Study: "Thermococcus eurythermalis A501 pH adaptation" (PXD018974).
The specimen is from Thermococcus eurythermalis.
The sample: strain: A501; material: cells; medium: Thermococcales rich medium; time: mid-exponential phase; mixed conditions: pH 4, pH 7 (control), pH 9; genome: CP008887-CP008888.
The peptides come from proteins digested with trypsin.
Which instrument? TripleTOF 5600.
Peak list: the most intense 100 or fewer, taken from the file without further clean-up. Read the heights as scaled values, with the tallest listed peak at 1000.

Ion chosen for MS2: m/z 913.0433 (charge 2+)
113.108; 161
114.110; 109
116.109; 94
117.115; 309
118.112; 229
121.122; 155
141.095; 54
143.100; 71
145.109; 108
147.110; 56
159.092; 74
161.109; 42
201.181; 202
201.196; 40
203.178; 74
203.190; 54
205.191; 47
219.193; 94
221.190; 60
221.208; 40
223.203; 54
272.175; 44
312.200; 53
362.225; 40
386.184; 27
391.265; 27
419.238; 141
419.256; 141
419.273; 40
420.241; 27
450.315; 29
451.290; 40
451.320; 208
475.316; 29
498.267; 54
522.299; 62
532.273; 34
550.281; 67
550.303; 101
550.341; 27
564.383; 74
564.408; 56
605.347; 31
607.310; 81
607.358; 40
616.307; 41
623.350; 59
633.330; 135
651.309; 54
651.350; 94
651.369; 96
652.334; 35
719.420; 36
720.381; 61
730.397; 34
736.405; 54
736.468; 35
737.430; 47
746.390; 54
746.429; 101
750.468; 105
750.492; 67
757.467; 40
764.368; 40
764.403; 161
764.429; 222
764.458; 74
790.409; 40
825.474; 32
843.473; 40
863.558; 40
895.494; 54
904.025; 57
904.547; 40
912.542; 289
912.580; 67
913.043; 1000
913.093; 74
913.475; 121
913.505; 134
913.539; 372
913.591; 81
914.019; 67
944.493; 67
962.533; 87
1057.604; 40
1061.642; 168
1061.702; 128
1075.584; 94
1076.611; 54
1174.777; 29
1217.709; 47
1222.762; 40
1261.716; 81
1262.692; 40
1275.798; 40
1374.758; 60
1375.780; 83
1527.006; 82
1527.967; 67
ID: [iTRAQ8plex]-NMTLPTIWIK[iTRAQ8plex] [99%]
Theoretical neutral mass: 1824.0793 Da; Cleavages seen: 8 of 9; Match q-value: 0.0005; From protein: Uncharacterized protein (TEU_05540, A0A097QTM2); Residues: 81-90; Order not shown by the fragments: P5-T6
Identified fragments: y1 = 451.320, y2 = 564.408, y3 = 750.492, y4 = 863.558, y6 = 1061.642, y7 = 1174.777, y8 = 1275.798, b1 = 419.256, b2 = 550.303, b3 = 651.350, b4 = 764.429, b6 = 962.533, b7 = 1075.584, b8 = 1261.716, b9 = 1374.758, b2-H2O = 532.273, b3-H2O = 633.330, b4-H2O = 746.429, b5-H2O = 843.473, b6-H2O = 944.493, b7-H2O = 1057.604, a1 = 391.265, a2 = 522.299, a3 = 623.350, p-H2O++ = 904.025, p-NH3++ = 904.547, p++ = 913.043, int. PTIW = 498.267, W immonium = 159.092, tag reporter = 113.108, tag reporter = 114.110, tag reporter = 116.109, tag reporter = 117.115, tag reporter = 118.112, tag reporter = 121.122, b9 M+1 = 1375.780